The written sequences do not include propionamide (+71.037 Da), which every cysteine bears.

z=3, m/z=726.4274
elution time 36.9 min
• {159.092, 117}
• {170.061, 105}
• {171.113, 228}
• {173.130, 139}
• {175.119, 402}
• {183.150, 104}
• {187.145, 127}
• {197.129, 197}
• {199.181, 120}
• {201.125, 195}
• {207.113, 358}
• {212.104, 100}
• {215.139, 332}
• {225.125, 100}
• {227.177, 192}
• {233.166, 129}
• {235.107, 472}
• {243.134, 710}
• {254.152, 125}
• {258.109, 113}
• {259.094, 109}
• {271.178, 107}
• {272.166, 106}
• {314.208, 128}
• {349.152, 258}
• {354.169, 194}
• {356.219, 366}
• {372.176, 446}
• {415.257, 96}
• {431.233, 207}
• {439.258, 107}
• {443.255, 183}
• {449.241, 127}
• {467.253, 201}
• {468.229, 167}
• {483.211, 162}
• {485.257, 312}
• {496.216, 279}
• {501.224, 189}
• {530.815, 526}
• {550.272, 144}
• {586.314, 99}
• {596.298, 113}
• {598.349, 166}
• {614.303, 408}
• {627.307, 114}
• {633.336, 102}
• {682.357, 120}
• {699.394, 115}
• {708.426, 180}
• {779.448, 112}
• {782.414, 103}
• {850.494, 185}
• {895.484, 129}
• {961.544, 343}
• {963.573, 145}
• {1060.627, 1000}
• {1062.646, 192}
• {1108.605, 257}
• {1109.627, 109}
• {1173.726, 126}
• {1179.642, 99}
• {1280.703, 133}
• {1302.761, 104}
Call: AYITISLLEIPLAATHPVVR - firm
Modifications: none
Formula: C102H169N25O27
Theoretical neutral mass: 2176.2620 Da
Cleavages seen: 10 of 19
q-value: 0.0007
Specificity: one end was not made by the enzyme
Residues the ladder does not order: A1-Y2, I3-T4, I5-L8, T15-V19
Fragment annotation: {"175.119": "y_1+ +R", "708.426": "y_6+", "779.448": "y_7+ +A", "850.494": "y_8+ +A", "963.573": "y_9+ +L", "1060.627": "y_10+ +P", "530.815": "y_10++", "1173.726": "y_11+ +I", "1302.761": "y_12+ +E", "235.107": "b_2+ +AY", "449.241": "b_4+ +IT", "431.233": "b_4-H2O+", "207.113": "a_2+", "314.208": "ISL internal", "356.219": "LLE internal", "415.257": "ITIS internal", "443.255": "SLLE internal"}

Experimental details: Digest: trypsin. The instrument in this experiment was Orbitrap Exploris 240; ions were fragmented by HCD.